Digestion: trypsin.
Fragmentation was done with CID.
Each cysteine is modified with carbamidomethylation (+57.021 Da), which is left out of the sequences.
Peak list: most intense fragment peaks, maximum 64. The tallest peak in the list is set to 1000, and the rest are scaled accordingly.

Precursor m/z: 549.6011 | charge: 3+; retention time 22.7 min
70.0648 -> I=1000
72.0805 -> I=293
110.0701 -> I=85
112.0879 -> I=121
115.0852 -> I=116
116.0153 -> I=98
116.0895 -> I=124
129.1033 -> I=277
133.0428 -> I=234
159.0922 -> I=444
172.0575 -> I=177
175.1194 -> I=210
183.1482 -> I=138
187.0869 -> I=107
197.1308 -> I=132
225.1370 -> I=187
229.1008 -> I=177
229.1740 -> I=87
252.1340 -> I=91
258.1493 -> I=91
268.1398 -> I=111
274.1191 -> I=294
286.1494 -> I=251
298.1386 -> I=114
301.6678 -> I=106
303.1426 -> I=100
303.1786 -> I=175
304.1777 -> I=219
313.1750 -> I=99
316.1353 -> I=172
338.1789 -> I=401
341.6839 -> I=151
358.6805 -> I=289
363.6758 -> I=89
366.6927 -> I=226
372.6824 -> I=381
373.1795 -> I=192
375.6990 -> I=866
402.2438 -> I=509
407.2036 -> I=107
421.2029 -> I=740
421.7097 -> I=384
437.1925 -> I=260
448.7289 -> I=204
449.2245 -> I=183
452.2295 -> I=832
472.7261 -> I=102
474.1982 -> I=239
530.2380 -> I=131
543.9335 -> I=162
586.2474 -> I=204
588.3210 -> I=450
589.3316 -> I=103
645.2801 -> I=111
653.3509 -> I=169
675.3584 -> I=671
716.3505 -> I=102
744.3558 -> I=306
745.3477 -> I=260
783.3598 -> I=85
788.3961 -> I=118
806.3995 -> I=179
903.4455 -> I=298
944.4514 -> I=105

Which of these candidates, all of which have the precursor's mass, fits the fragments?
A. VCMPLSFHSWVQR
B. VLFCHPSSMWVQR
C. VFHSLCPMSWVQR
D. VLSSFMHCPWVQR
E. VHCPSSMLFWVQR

It is C, VFHSLCPMSWVQR. For the b and y ions, the match counts are 7 for A, 7 for B, 13 for C, 5 for D and 5 for E.

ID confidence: 0.99
Explained peaks: {"y1": 175.1194, "y2": 303.1786, "y3": 402.2438, "y4": 588.3210, "y5": 675.3584, "y5++": 338.1789, "y6": 806.3995, "y7": 903.4455, "y7++": 452.2295, "b6": 744.3558, "b6++": 372.6824, "b7++": 421.2029, "b9++": 530.2380, "y2-NH3": 286.1494, "y6-H2O": 788.3961, "b6-H2O++": 363.6758, "a6": 716.3505, "parent-NH3+++": 543.9335, "int PM": 229.1008, "int SW": 274.1191, "int PMS": 316.1353, "imm. P": 70.0648, "imm. V": 72.0805, "imm. H": 110.0701, "imm. R-NH3": 112.0879, "imm. C(cam)": 133.0428, "imm. W": 159.0922}